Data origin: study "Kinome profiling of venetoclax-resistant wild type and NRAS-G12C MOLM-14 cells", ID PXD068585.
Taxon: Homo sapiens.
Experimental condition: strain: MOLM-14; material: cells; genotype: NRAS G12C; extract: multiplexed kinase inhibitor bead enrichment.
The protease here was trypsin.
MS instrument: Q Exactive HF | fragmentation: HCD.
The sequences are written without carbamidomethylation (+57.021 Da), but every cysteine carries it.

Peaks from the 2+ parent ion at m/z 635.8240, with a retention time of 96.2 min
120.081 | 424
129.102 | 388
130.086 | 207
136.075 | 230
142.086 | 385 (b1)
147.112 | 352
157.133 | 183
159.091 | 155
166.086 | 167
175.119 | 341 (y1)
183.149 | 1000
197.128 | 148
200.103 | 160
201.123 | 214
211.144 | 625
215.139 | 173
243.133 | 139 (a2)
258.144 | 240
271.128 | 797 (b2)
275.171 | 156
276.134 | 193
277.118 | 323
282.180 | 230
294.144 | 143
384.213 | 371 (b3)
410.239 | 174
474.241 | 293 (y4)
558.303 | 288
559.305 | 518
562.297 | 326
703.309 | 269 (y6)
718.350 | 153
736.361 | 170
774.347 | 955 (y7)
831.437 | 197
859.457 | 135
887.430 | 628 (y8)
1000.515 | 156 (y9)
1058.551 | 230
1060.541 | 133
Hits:
- (+42.01)-VEIIANDQGNR	0.80
- (+42.01)-VEILANDQGNR	0.05
- another sequence or form	0.15
Measured neutral mass: 1269.633 Da